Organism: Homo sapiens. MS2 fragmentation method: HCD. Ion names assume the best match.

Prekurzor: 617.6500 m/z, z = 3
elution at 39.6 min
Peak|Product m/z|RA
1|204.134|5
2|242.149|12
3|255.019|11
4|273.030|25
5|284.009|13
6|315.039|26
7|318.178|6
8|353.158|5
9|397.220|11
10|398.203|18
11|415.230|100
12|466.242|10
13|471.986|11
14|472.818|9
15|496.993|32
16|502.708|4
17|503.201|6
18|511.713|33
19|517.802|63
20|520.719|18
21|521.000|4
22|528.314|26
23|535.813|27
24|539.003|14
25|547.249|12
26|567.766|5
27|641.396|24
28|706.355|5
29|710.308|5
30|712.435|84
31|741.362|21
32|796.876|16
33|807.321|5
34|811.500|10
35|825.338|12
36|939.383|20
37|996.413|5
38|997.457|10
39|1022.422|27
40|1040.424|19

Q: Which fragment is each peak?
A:
204.13	y2
318.18	y3
415.23	y4
528.31	y5
641.40	y6
712.44	y7
811.50	y8
353.16	b3
466.24	b4
710.31	b6
825.34	b7
939.38	b8
1040.42	b9
520.72	b9(2+)
397.22	y4-H2O
398.20	y4-NH3
807.32	b7-H2O
1022.42	b9-H2O
511.71	b9-H2O(2+)

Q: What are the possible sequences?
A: NTHIDEDNTVALLPNGK, probability 0.90

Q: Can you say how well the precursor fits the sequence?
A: That is an error of +6.0 ppm, since the calculated m/z is 617.6463.

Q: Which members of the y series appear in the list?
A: y2, y3, y4, y5, y6, y7 and y8.

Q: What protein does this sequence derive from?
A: Ribonuclease P protein subunit p40 (RPP40, O75818), residues 98 to 114.